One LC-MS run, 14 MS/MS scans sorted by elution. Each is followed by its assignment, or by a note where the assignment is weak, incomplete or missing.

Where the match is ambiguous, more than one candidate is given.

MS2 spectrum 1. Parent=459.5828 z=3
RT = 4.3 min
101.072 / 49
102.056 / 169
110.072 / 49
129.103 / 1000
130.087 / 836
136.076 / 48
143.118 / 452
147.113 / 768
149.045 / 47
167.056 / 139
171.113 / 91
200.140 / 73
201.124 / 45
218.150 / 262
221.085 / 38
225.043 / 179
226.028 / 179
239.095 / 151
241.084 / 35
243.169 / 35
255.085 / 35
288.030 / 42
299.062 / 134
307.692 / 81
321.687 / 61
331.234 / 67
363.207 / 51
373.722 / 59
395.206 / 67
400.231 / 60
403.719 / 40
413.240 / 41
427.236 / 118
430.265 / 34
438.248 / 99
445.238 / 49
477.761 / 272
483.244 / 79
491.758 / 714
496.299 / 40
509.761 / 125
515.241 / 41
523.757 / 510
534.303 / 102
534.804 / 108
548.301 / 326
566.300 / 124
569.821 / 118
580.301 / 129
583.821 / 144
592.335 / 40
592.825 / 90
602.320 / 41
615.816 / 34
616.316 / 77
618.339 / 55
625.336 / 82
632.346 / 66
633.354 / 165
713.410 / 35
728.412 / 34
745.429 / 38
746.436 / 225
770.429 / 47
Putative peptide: RVRTEM[Oxidation]QELAK [90%]
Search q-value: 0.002
Protein match: Multidrug efflux system protein (NITMOv2_0025, A0A0K2G6J6)
Residues: 307-317
Neutral mass: 1375.727 Da
Matched peaks:
101.072 Imm-Q
102.056 Imm-E
129.103 y1-H2O
130.087 y1-NH3
147.113 y1
200.140 y2-H2O
201.124 y2-NH3
218.150 y2
321.687 b5^2
331.234 y3
395.206 b6^2
438.248 prec-CH4SO^3
496.299 b4-NH3
515.241 b8-NH3^2
523.757 b8^2
580.301 b9^2
615.816 b10^2
625.336 b5-NH3

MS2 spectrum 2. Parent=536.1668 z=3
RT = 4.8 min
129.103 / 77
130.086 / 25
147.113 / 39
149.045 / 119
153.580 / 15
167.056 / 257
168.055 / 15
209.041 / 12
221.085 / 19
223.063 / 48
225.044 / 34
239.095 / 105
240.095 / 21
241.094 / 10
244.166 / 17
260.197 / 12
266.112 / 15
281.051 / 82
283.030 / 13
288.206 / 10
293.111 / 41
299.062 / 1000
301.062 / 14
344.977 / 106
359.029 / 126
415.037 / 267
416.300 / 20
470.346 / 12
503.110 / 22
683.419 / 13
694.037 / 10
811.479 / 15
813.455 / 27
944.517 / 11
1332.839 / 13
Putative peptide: unknown
Neutral mass: 1605.479 Da

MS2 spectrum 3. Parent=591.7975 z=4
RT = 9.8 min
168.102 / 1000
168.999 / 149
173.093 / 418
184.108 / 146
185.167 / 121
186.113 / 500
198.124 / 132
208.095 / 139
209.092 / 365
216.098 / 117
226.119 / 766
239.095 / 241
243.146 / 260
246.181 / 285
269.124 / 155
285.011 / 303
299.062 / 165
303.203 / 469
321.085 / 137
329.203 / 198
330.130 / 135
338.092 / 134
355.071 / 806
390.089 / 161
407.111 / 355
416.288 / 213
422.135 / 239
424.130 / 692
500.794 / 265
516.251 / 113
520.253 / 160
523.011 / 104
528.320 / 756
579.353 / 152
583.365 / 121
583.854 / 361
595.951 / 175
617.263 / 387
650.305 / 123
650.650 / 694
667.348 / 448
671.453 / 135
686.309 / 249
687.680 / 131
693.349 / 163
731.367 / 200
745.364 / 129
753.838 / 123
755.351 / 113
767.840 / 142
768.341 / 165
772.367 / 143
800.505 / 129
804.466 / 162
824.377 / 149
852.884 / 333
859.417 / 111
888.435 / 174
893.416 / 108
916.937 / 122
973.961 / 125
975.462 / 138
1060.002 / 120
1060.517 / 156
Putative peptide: no confident match
Neutral mass: 2363.161 Da

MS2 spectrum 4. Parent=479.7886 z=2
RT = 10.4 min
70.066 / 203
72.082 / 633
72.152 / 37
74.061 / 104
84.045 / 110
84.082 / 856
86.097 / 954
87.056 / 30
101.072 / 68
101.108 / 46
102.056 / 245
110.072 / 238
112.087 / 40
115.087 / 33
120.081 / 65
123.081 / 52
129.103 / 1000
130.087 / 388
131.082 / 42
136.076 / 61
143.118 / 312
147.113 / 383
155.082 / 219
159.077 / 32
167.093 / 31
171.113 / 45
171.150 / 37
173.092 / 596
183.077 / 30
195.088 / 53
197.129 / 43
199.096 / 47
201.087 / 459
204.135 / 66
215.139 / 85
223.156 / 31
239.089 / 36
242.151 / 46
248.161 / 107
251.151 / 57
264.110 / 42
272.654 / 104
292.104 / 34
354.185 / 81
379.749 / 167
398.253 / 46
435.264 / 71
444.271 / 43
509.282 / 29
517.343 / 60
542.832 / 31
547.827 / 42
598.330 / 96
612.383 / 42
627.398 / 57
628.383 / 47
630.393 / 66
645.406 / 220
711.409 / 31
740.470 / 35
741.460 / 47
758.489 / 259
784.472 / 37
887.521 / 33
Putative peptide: VGAVDRLTK [25%]
Neutral mass: 957.563 Da
Matched peaks:
72.082 Imm-V
74.061 Imm-T
84.082 Imm-K-NH3
86.097 Imm-L/I
101.108 Imm-K
112.087 Imm-R-NH3
129.103 a2
130.087 y1-NH3
147.113 y1
248.161 y2
517.343 y4
598.330 b6
711.409 b7
784.472 y7-H2O

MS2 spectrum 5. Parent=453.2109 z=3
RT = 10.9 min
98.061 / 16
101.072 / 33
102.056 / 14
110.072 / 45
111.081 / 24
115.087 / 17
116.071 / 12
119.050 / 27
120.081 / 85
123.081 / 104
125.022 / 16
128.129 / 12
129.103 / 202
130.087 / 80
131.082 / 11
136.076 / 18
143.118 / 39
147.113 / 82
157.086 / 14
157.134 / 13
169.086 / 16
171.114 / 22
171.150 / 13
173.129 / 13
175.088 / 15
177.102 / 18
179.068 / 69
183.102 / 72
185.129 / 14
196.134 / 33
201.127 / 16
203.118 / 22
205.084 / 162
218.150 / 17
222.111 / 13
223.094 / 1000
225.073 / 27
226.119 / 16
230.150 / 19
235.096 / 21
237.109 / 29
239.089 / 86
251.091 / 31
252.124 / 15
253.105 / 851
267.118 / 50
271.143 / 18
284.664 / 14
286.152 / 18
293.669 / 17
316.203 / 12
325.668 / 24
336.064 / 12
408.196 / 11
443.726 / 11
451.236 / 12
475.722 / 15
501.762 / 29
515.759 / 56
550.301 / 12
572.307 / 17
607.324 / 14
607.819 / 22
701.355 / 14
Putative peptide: unidentified
Neutral mass: 1356.611 Da

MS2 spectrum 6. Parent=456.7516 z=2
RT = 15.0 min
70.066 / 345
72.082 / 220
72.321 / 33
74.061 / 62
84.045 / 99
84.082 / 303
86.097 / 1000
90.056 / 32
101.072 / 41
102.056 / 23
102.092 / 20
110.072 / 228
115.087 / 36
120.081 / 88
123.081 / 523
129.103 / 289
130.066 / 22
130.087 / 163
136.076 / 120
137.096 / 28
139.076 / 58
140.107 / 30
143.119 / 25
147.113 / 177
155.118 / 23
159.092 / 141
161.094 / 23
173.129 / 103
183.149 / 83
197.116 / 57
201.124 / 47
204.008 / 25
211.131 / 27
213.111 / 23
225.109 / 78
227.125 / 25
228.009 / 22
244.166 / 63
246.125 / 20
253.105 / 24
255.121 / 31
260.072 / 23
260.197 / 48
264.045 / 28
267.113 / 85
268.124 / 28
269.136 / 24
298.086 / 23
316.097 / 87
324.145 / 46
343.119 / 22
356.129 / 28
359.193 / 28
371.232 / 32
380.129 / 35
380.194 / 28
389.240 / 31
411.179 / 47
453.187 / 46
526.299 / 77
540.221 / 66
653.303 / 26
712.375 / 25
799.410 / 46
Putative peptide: LSWHEIK [95%]
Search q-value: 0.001
Neutral mass: 911.489 Da
Matched peaks:
84.045 Imm-E-H2O
84.082 Imm-K-NH3
86.097 Imm-L/I
102.056 Imm-E
110.072 Imm-H
129.103 y1-H2O
130.087 y1-NH3
147.113 y1
159.092 Imm-W
173.129 a2
201.124 b2
260.197 y2
371.232 y3-H2O
380.194 internal HEI
389.240 y3
411.179 internal SWH
453.187 internal WHE
526.299 y4
540.221 internal SWHE
653.303 b5
712.375 y5
799.410 y6

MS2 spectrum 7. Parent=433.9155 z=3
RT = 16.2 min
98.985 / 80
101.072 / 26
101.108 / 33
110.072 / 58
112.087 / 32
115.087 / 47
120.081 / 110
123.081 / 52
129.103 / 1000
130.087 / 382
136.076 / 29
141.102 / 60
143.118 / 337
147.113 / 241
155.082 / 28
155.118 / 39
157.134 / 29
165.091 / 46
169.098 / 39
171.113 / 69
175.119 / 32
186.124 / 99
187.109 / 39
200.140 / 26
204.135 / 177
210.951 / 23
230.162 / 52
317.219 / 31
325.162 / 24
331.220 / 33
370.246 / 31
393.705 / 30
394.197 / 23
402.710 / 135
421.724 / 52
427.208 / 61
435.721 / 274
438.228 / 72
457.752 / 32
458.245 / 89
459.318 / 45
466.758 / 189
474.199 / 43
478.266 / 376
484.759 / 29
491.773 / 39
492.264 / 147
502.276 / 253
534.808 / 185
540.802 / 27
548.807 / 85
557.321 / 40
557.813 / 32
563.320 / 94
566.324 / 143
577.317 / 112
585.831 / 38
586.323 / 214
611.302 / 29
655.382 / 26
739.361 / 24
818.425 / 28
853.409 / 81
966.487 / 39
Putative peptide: [Gln->pyro-Glu]-QGRFRQNLLGK [95%]
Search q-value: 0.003
Protein match: DNA-directed RNA polymerase subunit beta' (rpoC, A0A0K2G9J9)
Residues: 336-346
Neutral mass: 1298.725 Da
Matched peaks:
101.072 Imm-Q
101.108 Imm-K
112.087 Imm-R-NH3
120.081 Imm-F
129.103 y1-H2O
130.087 y1-NH3
147.113 y1
186.124 y2-H2O
187.109 y2-NH3
204.135 y2
317.219 y3
325.162 b3
427.208 b7-NH3^2
435.721 b7^2
492.264 b8^2
548.807 b9^2
577.317 b10^2
611.302 b5-NH3
655.382 y6-NH3
739.361 b6-NH3
853.409 b7-NH3
966.487 b8-NH3

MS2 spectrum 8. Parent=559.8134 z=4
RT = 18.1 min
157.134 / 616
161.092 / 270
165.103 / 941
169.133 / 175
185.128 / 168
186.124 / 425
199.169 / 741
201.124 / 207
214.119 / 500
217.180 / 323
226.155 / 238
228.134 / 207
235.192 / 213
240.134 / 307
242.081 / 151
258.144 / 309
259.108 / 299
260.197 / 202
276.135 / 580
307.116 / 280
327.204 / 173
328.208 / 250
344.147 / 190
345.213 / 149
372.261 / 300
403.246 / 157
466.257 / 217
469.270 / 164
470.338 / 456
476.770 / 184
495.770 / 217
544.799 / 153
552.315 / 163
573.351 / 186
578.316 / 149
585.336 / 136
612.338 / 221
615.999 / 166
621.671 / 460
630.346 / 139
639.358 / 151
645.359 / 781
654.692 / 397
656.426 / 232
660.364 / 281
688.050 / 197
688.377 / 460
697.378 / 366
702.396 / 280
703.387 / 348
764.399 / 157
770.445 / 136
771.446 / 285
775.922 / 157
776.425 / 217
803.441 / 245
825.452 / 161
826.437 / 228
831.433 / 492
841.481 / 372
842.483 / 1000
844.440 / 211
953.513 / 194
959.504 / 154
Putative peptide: RVFLGEETRPYTRAVSVQK [85%]
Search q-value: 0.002
Protein match: Alanine--tRNA ligase (alaS, A0A0K2GD80)
Residues: 49-67
Neutral mass: 2235.224 Da
Matched peaks:
258.144 y2-NH3
403.246 b3
469.270 y12^3
544.799 b9^2
573.351 b5
621.671 b16^3
654.692 b17^3
697.378 b18^3
702.396 b6
770.445 y7-NH3
803.441 a7
831.433 b7

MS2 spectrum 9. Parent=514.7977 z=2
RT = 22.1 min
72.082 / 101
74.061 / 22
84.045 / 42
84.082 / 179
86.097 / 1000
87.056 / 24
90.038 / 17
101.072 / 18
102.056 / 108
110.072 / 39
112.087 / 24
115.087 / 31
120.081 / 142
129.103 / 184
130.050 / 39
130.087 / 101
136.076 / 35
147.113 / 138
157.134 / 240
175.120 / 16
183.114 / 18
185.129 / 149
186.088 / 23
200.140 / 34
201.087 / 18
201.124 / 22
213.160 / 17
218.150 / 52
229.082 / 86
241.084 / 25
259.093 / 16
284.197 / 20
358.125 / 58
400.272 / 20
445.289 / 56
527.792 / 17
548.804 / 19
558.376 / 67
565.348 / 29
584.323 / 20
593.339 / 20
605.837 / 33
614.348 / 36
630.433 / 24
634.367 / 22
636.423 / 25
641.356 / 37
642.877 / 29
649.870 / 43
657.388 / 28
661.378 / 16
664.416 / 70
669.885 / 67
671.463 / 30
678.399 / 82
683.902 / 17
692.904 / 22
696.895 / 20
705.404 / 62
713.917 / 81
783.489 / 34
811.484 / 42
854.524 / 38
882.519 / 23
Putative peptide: no peptide assigned
Neutral mass: 1027.581 Da

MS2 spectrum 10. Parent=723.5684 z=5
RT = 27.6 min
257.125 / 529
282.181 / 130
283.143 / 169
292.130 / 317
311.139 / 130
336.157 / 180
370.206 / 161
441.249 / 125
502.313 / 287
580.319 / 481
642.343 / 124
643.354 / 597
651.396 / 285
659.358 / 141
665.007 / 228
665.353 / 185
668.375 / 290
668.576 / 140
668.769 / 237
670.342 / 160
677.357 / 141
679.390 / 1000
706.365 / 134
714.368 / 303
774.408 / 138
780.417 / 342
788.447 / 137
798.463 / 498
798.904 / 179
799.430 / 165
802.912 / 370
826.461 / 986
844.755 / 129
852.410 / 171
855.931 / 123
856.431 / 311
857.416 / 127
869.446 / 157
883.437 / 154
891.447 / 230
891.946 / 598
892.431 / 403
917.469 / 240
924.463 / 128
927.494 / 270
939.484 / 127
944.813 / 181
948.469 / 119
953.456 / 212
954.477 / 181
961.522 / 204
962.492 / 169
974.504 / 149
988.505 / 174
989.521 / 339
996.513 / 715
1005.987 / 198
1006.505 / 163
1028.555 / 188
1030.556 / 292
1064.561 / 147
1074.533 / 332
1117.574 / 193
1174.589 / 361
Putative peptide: no reliable match
Neutral mass: 3612.806 Da

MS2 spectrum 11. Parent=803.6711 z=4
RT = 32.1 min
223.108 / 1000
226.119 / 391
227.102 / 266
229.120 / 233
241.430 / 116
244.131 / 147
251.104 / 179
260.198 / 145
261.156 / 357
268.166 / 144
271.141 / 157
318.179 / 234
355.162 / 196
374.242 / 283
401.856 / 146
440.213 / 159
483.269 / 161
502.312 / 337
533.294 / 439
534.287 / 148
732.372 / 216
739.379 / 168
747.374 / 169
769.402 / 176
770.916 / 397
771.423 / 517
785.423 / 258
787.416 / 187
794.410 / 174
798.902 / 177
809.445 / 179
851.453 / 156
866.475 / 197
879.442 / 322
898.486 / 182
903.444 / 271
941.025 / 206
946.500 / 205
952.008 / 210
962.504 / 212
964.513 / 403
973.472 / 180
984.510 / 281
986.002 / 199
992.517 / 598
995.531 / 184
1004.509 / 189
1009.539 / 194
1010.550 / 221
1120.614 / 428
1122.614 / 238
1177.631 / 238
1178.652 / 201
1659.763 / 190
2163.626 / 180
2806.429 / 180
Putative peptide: unidentified
Neutral mass: 3210.655 Da

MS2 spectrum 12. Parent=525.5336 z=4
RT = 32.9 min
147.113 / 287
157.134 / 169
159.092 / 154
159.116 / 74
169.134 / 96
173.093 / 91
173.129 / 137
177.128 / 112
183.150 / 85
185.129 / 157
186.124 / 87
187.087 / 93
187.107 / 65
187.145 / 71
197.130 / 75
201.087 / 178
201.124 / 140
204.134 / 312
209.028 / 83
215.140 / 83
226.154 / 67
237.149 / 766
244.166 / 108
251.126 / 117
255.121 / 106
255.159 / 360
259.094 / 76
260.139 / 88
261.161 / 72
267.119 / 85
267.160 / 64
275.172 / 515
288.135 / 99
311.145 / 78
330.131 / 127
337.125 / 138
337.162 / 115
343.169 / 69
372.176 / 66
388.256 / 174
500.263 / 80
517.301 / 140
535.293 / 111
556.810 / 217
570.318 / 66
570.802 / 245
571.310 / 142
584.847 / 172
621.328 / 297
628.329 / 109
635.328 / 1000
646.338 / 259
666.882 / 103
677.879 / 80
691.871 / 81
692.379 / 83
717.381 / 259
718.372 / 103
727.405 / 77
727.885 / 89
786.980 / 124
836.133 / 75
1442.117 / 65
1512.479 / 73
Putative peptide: ARGAGSVARGWAELAEEIAGK [99%]
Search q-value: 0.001
Protein match: Uncharacterized protein (NITMOv2_1004, A0A0K2G8Z6)
Residues: 75-95
Neutral mass: 2098.105 Da
Matched peaks:
147.113 y1
157.134 internal LA-CO
159.092 Imm-W
173.093 internal AE-CO
185.129 internal LA
186.124 y2-H2O
187.107 y2-NH3
201.087 internal AE
204.134 y2
259.094 internal EE
267.160 b3-H2O
275.172 y3
330.131 internal AEE
372.176 internal EEI
388.256 y4
500.263 b6
517.301 y5
535.293 b11^2
570.802 b12^2
628.329 y6-H2O
635.328 b13^2
646.338 y6
691.871 b14^2
692.379 b14^2 isotope
717.381 y7
718.372 b15-H2O^2

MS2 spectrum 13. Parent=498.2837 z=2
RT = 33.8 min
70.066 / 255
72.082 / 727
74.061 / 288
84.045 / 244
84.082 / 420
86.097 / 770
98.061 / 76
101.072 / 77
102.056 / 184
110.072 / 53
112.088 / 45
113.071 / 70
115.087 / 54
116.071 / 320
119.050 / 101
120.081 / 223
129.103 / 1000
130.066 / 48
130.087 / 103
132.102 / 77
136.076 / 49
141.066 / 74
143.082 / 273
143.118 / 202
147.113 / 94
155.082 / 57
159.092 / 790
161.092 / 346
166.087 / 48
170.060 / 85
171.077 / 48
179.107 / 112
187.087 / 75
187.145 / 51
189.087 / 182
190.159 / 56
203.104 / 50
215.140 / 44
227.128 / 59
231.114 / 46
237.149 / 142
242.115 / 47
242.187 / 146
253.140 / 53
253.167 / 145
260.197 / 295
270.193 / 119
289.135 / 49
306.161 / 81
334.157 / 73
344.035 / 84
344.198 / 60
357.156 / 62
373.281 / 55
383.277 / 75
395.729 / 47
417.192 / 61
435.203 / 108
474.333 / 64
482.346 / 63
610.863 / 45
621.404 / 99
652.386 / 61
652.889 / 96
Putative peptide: none found
Neutral mass: 994.553 Da

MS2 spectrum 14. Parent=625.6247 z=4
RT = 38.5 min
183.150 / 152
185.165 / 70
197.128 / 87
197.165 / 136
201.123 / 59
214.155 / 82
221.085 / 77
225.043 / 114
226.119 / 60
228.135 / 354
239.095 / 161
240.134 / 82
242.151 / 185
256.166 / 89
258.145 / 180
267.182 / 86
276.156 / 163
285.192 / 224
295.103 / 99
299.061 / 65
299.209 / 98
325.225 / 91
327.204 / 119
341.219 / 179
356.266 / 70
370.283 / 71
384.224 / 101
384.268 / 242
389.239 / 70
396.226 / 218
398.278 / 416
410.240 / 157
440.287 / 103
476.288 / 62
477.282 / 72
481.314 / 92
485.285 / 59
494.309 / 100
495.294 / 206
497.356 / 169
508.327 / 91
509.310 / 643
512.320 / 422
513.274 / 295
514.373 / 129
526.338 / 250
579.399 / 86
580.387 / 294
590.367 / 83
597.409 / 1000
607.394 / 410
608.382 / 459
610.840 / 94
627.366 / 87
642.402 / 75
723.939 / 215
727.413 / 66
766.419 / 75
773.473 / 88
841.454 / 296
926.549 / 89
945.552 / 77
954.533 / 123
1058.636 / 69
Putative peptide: RNLELTGGLVYSQRLLLALIEK [90%]
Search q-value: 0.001
Protein match: Adenylosuccinate lyase (purB, A0A0K2G9V1)
Residues: 349-370
Neutral mass: 2498.470 Da
Matched peaks:
258.145 y2-H2O
276.156 y2
389.239 y3
485.285 a4
513.274 b4
526.338 y9-NH3^2
590.367 y10-NH3^2
642.402 y11^2
723.939 y12^2
727.413 b6
766.419 b7-H2O
773.473 y13^2
841.454 b8
926.549 a9
954.533 b9
1058.636 y19^2

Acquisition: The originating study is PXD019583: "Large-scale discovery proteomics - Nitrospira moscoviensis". Source species: Nitrospira moscoviensis. Sample details: strain: M-1; genome: NZ_CP011801.1; material: cells; medium: NOB mineral salts medium with nitrite; setting: membrane bioreactor, steady state; extract: membrane protein fraction (DDM solubilised). The proteins were cleaved with trypsin. Spectrometer: Q Exactive.